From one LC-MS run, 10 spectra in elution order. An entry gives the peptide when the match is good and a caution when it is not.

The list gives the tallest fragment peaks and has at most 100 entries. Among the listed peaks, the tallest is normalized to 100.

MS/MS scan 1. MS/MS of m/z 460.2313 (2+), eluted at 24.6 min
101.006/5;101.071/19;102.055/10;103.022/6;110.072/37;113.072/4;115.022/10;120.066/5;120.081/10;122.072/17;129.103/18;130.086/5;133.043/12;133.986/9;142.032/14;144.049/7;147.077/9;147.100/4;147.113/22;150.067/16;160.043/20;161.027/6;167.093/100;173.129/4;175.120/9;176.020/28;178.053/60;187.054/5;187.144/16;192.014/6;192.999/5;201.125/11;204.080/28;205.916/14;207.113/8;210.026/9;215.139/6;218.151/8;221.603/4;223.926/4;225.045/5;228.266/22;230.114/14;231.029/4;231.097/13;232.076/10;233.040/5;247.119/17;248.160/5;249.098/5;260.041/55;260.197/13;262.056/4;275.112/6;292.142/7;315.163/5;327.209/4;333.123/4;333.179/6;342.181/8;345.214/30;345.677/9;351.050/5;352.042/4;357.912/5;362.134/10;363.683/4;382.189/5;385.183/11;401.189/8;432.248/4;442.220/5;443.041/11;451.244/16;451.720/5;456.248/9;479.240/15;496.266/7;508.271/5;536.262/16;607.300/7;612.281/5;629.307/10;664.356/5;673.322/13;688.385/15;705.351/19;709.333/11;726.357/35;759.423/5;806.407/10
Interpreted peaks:
ion	m/z
imm. E	102.055
y_1-H2O	129.103
y_1-NH3	130.086
a_1	133.043
y_1	147.113
a_2	204.080
b_2	232.076
y_2	248.160
b_3	333.123
y_3	345.214
parent-NH3++	451.720
y_4-H2O	456.248
y_6	688.385
y_7	759.423
First choice: C[Carbamidomethyl]ATIEPTK
Posterior probability: 90%
Runners-up: none found
Mods: carbamidomethylation on C1
Explained intensity: 16%
Bond coverage: 6 of 7
Protein: Uncharacterized protein LOC112462525 (LOC112462525, A0A6J1QT40)
Location: 51-58

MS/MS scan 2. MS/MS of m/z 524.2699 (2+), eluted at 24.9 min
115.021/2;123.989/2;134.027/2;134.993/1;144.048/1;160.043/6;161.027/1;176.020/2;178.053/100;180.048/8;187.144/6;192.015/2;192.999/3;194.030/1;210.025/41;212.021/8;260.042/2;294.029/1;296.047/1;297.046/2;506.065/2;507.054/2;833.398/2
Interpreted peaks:
ion	m/z
a_2	187.144
y_7	833.398
First choice: TLDQTQVDK
Posterior probability: 60%
Runners-up: none found

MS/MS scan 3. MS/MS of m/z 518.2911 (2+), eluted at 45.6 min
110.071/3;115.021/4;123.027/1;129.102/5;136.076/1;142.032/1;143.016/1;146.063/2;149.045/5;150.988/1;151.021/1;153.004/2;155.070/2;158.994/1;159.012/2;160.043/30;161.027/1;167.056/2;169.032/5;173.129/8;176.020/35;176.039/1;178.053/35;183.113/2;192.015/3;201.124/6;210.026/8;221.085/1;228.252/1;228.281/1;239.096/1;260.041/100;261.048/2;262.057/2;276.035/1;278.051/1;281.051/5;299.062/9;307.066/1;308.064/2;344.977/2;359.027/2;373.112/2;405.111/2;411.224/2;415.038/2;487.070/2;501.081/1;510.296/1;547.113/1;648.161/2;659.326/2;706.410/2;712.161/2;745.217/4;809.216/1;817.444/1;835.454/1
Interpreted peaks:
ion	m/z
y_1-H2O	129.102
imm. Y	136.076
a_2	173.129
b_2-H2O	183.113
b_2	201.124
y_3	411.224
y_4	510.296
y_6	706.410
y_7-H2O	817.444
y_7	835.454
First choice: TVEPVVYTK
Posterior probability: 90%
Runners-up: none found
Mods: none
Explained intensity: 9%
Bond coverage: 4 of 8

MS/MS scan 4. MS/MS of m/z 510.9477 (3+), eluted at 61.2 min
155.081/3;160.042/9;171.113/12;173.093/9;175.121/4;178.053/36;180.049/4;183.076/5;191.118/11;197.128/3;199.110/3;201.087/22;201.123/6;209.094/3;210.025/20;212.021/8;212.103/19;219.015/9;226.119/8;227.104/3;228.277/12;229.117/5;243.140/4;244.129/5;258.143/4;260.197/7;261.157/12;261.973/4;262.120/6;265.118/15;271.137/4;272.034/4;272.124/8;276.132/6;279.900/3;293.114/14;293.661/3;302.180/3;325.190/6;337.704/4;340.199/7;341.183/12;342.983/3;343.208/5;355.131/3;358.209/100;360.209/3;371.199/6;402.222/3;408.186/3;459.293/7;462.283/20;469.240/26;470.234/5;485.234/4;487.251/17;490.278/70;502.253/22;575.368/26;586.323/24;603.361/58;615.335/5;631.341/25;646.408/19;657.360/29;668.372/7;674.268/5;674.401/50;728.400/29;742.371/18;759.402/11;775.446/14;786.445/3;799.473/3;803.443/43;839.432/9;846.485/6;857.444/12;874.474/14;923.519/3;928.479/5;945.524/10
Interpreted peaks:
ion	m/z
AV internal	171.113
AE-CO internal	173.093
AE-H2O internal	183.076
EP-CO internal	199.110
AE internal	201.087
VE-CO internal	201.123
EP-H2O internal	209.094
PN internal	212.103
EP internal	227.104
VE internal	229.117
y_4++	244.129
y_2	261.157
AEA internal	272.124
y_5++	293.661
b_5++	302.180
b_6++	337.704
y_3-H2O	340.199
y_3-NH3	341.183
b_3	343.208
y_3	358.209
b_7++	402.222
a_4	462.283
y_4-H2O	469.240
y_4	487.251
b_4	490.278
a_5	575.368
y_5	586.323
b_5	603.361
a_6	646.408
y_6	657.360
b_6	674.401
y_7	728.400
a_7	775.446
b_7	803.443
y_8-H2O	839.432
a_8	846.485
y_8	857.444
b_8	874.474
y_9	928.479
b_9	945.524
First choice: RVSFIAEAAVEPNK
Posterior probability: 99%
Runners-up: none found
Mods: none
Explained intensity: 68%
Bond coverage: 10 of 13

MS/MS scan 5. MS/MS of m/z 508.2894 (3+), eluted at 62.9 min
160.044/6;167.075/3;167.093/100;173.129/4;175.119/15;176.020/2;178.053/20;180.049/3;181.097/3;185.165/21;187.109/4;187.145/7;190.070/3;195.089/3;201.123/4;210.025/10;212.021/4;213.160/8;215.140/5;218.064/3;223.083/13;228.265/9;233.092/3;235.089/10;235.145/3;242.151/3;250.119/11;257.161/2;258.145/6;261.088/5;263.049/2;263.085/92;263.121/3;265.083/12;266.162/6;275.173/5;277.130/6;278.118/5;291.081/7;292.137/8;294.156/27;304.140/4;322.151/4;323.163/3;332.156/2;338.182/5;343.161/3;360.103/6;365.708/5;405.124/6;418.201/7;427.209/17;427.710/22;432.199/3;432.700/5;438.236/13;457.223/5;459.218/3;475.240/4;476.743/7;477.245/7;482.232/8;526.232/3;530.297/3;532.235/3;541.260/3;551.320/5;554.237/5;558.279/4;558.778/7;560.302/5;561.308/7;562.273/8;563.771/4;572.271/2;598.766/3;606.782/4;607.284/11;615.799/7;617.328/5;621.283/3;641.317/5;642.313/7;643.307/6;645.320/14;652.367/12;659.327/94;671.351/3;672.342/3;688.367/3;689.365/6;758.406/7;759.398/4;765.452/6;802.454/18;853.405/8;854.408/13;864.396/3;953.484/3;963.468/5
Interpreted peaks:
ion	m/z
a_2	173.129
b_2	201.123
y_2-H2O	257.161
y_2-NH3	258.145
y_2	275.173
b_6++	323.163
y_3	438.236
b_5	530.297
y_4	551.320
a_6	617.328
b_6	645.320
y_5	652.367
b_7	758.406
y_6	765.452
First choice: LSSKNDILTIYQK
Posterior probability: 90%
Runners-up: none found
Mods: none
Explained intensity: 10%
Bond coverage: 8 of 12

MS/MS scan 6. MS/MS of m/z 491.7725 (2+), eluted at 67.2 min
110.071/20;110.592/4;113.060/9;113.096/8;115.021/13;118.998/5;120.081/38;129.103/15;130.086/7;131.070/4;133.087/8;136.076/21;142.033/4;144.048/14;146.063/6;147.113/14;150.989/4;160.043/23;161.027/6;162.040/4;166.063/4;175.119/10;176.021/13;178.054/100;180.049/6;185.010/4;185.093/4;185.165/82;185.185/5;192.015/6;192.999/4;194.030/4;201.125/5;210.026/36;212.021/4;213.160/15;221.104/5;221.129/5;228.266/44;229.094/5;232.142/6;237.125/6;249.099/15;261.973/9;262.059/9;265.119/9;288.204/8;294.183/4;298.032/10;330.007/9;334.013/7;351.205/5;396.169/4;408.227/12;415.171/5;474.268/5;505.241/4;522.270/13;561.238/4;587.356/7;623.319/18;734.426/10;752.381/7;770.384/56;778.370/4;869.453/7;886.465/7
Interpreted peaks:
ion	m/z
imm. F	120.081
y_1-H2O	129.103
y_1-NH3	130.086
y_1	147.113
a_2	185.165
b_2	213.160
NGG internal	229.094
y_2	294.183
y_3	351.205
y_4	408.227
y_5-NH3	505.241
y_5	522.270
y_6	623.319
y_7-H2O	752.381
y_7	770.384
y_8	869.453
First choice: LVFTNGGFK
Posterior probability: 99%
Runners-up: none found
Mods: none
Explained intensity: 36%
Bond coverage: 8 of 8

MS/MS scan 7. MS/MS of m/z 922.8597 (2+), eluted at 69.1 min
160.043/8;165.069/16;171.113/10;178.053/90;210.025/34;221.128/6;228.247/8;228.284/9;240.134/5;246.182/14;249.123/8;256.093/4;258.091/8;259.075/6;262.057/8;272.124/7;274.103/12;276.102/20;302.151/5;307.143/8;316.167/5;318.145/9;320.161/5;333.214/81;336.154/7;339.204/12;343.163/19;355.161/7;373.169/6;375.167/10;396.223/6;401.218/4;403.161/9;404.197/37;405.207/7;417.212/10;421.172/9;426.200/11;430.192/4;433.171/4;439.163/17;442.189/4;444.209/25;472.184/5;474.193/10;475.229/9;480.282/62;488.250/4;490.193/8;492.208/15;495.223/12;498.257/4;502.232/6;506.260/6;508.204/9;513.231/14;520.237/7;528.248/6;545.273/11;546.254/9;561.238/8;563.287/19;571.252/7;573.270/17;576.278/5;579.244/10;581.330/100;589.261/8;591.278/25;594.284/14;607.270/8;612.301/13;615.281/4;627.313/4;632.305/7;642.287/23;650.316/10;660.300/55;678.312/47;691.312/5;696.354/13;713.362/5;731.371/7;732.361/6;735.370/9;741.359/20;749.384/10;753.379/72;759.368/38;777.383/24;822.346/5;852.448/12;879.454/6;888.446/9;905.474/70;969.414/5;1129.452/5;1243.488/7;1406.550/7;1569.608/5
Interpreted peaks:
ion	m/z
b_2-H2O	258.091
b_2-NH3	259.075
b_2	276.102
y_2	307.143
b_3-CH4SO	375.167
y_7-NH3++	403.161
y_3	404.197
b_3	439.163
y_4	475.229
y_5	576.278
y_6	691.312
y_7	822.346
y_8	969.414
y_9	1129.452
y_10	1243.488
y_11	1406.550
y_12	1569.608
First choice: M[Oxidation]QYYNC[Carbamidomethyl]FMDTAPC[Carbamidomethyl]K
Posterior probability: 90%
Runners-up: none found
Mods: oxidation on M1, carbamidomethylation on C6 and carbamidomethylation on C13
Explained intensity: 11%
Bond coverage: 11 of 13
Protein: Putative odorant-binding protein A10 (DBV15_12798, A0A4V3SBI9)
Location: 44-57

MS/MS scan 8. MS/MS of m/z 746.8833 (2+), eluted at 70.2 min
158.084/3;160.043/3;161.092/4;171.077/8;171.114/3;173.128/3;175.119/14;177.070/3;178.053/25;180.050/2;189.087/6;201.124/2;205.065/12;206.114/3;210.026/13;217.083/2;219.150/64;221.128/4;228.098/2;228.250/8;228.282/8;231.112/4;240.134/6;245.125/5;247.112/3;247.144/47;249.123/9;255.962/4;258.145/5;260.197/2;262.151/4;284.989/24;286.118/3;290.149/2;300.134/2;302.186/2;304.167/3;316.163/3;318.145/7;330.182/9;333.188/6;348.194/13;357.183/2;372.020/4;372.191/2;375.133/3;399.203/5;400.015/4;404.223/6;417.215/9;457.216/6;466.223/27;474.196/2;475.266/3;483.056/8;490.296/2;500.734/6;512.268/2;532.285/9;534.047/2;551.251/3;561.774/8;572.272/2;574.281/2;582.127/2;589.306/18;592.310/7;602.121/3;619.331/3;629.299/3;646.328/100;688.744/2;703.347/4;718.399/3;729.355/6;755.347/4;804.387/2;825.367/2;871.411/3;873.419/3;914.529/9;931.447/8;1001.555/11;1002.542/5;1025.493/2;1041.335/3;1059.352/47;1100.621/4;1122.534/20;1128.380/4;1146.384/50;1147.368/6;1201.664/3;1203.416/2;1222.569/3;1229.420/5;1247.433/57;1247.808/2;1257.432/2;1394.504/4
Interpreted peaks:
ion	m/z
a_2	177.070
b_2	205.065
b_3-CH4SO	228.098
y_2-H2O	258.145
b_4-H2O	375.133
y_5	619.331
y_6	718.399
y_8	914.529
y_9	1001.555
y_10	1100.621
y_11	1201.664
First choice: M[Oxidation]GSTVSPVVELTEK
Posterior probability: 90%
Runners-up: none found
Mods: oxidation on M1
Explained intensity: 7%
Bond coverage: 7 of 13

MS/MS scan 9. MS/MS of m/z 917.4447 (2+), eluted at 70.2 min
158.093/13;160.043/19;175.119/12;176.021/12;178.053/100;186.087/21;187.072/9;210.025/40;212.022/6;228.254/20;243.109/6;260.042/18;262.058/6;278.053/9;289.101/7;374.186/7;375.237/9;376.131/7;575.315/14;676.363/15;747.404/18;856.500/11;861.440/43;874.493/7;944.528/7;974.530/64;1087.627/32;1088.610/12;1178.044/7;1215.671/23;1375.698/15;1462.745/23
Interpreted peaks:
ion	m/z
a_2	158.093
y_1	175.119
b_2	186.087
GE internal	187.072
b_3	243.109
y_3	375.237
SC[Carbamidomethyl]Q internal	376.131
y_5	575.315
y_6	676.363
y_7	747.404
y_8	861.440
y_9	974.530
y_10	1087.627
y_11	1215.671
y_12	1375.698
y_13	1462.745
First choice: NAGESC[Carbamidomethyl]QIINATAESIR
Posterior probability: 99%
Runners-up: none found
Mods: carbamidomethylation on C6
Explained intensity: 53%
Bond coverage: 13 of 16

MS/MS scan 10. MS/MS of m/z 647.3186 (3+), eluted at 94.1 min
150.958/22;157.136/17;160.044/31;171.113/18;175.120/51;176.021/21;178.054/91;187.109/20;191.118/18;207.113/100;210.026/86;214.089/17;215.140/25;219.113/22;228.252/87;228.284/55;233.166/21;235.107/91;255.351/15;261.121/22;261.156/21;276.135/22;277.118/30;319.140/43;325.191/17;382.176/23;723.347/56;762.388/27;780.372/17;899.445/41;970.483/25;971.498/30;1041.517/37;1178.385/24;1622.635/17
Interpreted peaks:
ion	m/z
a_2	207.113
b_2	235.107
GAF internal	276.135
b_3	382.176
y_14++	723.347
y_7	762.388
b_8	899.445
b_9	970.483
b_10	1041.517
First choice: YAFLGAFEAAHLNAEGMK
Posterior probability: 90%
Runners-up: none found
Mods: none
Explained intensity: 34%
Bond coverage: 7 of 17

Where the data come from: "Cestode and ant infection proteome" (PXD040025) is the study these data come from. The specimen is from Temnothorax nylanderi. Proteolysis was carried out with trypsin. MS/MS on Q Exactive HF, fragmentation by HCD.